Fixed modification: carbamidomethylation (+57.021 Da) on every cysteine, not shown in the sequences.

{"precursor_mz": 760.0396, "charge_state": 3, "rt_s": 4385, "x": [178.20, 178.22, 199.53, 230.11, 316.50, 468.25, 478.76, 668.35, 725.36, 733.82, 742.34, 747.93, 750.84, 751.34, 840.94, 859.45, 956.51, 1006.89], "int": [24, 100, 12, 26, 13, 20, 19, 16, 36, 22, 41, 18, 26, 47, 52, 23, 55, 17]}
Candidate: EAFSYPQK(gg)QEPPEMELLK - 60%; another sequence or form - 40%
Measured neutral mass: 2277.097 Da
Assigned peaks:
internal PQK(gg): 468.25
y8++: 478.76
internal PQK(gg)QE: 725.36
y13++: 840.94
y7+: 859.45
y8+: 956.51

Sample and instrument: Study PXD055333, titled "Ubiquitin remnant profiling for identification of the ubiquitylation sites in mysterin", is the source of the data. Source organism: Homo sapiens. Digestion was done with trypsin. Instrument used: Orbitrap Fusion Lumos. Fragmentation used: HCD.